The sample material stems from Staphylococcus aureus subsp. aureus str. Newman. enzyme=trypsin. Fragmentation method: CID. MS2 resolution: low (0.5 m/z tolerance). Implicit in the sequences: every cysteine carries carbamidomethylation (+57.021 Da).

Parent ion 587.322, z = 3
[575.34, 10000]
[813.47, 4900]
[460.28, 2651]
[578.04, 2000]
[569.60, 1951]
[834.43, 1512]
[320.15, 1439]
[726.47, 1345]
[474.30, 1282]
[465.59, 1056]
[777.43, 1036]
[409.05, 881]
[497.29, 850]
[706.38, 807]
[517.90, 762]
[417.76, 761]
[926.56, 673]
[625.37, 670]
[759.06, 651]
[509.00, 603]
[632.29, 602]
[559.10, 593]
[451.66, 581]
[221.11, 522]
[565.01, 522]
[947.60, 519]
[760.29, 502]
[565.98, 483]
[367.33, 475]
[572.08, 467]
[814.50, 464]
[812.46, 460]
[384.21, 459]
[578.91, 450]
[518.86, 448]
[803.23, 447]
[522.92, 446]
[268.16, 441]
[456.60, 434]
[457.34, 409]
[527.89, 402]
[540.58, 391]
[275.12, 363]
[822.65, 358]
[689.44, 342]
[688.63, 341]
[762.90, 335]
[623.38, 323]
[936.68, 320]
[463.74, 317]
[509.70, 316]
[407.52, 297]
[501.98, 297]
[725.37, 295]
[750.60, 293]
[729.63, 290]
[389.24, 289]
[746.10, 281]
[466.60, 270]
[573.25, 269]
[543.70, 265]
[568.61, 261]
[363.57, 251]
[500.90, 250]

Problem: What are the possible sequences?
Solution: VK(+8.01)DNLQQISTQINDK(+8.01)
Chance of being right: 99%

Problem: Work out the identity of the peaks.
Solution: 384.21 -> y3, 409.05 -> b7-H2O^2 or b7-NH3^2, 417.76 -> b7^2, 463.74 -> y8^2, 465.59 -> b8-H2O^2, 474.30 -> b8^2, 497.29 -> y4, 517.90 -> b9^2, 527.89 -> y9^2, 625.37 -> y5, 706.38 -> b6, 726.47 -> y6, 762.90 -> y13^2, 813.47 -> y7, 814.50 -> y7 M+1, 834.43 -> b7, 926.56 -> y8, 947.60 -> b8